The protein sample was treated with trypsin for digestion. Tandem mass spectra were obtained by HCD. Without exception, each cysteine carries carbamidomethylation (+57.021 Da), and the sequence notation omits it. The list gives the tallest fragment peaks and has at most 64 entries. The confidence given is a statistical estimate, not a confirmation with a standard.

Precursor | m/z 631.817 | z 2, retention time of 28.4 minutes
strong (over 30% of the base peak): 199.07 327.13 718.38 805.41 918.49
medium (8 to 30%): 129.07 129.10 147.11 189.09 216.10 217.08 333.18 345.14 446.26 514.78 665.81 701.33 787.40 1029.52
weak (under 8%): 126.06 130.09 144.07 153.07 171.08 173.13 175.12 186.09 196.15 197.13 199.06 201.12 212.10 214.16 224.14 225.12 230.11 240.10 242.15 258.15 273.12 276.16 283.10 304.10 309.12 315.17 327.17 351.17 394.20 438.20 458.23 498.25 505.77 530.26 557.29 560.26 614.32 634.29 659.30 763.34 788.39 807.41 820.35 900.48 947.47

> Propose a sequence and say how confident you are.
DTQLSSGQLGEK
Est. probability: 0.99

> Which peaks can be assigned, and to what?
805.41 y8
199.07 b2-H2O
918.49 y9
718.38 y7
327.13 b3-H2O
333.18 y3
446.26 y4
345.14 b3
129.10 y1-H2O
189.09 a2
514.78 y10-H2O++
217.08 b2
787.40 y8-H2O
147.11 y1
1029.52 y10-NH3
458.23 b4
242.15 internal-QL
130.09 y1-NH3
212.10 internal-TQ-H2O
258.15 y2-H2O
201.12 internal-LS
173.13 internal-LS-CO
900.48 y9-H2O
214.16 internal-QL-CO
273.12 internal-SGQ
557.29 y5-NH3
230.11 internal-TQ
315.17 y3-H2O
394.20 y8-H2O++
186.09 internal-GQ
614.32 y6-NH3
276.16 y2

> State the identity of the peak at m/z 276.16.
m/z 276.16 is assigned as y2, that is, the last 2 residues (EK), charge 1+.

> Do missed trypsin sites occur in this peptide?
None present.

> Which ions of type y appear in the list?
y1, y2, y3, y4, y7, y8 and y9.

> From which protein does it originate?
Inhibitory synaptic factor 2A (INSYN2A, Q6ZSG2), residues 61 to 72.